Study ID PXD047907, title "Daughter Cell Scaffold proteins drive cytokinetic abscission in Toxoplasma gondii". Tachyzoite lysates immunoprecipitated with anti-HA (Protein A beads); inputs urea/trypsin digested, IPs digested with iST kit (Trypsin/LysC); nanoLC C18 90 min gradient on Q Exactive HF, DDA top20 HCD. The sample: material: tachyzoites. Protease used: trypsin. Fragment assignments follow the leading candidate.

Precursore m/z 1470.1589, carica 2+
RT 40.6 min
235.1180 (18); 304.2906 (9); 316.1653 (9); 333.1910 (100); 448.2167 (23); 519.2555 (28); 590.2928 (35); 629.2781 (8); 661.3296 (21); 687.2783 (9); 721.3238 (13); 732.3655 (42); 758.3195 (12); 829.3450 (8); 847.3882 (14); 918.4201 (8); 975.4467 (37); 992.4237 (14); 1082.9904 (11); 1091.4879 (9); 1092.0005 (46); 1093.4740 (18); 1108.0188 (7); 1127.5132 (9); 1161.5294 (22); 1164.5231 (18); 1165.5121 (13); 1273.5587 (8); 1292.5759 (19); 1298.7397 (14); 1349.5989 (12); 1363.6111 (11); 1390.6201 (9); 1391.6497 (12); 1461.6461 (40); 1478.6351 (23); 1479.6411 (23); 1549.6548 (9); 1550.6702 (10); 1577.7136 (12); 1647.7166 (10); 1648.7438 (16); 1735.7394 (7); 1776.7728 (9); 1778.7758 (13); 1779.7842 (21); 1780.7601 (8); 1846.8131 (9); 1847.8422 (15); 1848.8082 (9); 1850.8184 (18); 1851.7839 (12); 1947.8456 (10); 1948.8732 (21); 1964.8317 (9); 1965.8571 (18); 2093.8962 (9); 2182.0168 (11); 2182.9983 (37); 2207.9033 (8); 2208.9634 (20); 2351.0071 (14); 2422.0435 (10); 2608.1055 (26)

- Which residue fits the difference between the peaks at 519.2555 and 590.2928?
  The gap is 71.0373, which matches alanine (A), residue mass 71.0371.

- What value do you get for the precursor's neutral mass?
  2938.303 Da. Working: subtract the proton mass 1.00728 from the m/z, then multiply by 2.

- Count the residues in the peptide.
  Residue count: 28.

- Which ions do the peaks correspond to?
  y2 (333.19); y7 (732.37); prec-NH3++ (1461.65); y10 (975.45); y5 (590.29); y4 (519.26); b14 M+1 (1479.64); y3 (448.22); b14 (1478.64); y11 (1161.53); y6 (661.33); b17 M+1 (1779.78); b12 (1292.58); b10 (1093.47); int. PH (235.12); b11 (1164.52); y8 (847.39); b9 (992.42); b17 (1778.78); b7 (758.32); y21-NH3++ (1082.99); y21 (2182.02); b13 (1363.61); y16 (1647.72); b15 M+1 (1550.67); y19 (1947.85); b15 (1549.65); y13 (1390.62); y18 (1846.81); y21++ (1091.49); b6 (687.28); y2-NH3 (316.17); b18 (1964.83); y9 (918.42); b21 (2207.90)

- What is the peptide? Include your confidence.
    LEDEEAAPHTAQADATQWGADAAAADWK [very high]

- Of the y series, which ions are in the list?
  y2, y3, y4, y5, y6, y7, y8, y9, y10, y11, y13, y16, y18, y19 and y21.

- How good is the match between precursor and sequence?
  Calculated m/z 1470.1576 implies an error of +0.9 ppm.

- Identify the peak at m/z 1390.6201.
  m/z 1390.6201 is assigned as y13, that is, the last 13 residues (TQWGADAAAADWK), charge 1+.

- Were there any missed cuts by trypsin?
  No missed sites.